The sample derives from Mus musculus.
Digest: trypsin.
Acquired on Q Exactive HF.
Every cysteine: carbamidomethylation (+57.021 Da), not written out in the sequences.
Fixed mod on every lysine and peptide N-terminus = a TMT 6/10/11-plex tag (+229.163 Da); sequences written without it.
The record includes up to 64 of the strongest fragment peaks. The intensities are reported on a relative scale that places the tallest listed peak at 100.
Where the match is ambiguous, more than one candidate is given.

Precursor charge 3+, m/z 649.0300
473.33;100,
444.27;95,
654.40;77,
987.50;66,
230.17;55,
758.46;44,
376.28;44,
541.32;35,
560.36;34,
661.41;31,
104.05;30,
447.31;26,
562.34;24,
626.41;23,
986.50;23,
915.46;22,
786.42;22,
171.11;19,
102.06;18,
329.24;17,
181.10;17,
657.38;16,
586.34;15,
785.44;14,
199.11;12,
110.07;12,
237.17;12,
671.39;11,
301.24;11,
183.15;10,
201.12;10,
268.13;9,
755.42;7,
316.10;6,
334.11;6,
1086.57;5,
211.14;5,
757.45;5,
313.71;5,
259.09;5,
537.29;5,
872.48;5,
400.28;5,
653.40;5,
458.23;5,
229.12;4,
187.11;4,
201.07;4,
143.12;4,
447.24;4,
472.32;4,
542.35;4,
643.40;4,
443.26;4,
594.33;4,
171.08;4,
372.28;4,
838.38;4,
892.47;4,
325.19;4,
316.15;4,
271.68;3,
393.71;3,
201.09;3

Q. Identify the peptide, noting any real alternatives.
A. VDPIMSDVTPTSPK, 99%

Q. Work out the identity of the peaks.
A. {"376.28": "y1", "473.33": "y2", "237.17": "y2++", "560.36": "y3", "661.41": "y4", "758.46": "y5", "329.24": "b1", "444.27": "b2", "541.32": "b3", "654.40": "b4", "785.44": "b5", "872.48": "b6", "987.50": "b7", "1086.57": "b8", "542.35": "y3-H2O", "271.68": "y3-H2O++", "643.40": "y4-H2O", "301.24": "a1", "626.41": "a4", "757.45": "a5", "171.11": "int. TP-CO", "181.10": "int. TP-H2O", "183.15": "int. PI-CO", "199.11": "int. TP", "201.12": "int. VT", "211.14": "int. PI", "316.10": "int. MSD-H2O", "316.15": "int. DVT", "334.11": "int. MSD", "104.05": "imm(M)", "230.17": "whole tag"}
Likely interfering peptide: LQDAEEAVEAVNAK [z=3] - y2 447.31, b3 586.34, b4 657.38, b5 786.42, b6 915.46, b7 986.50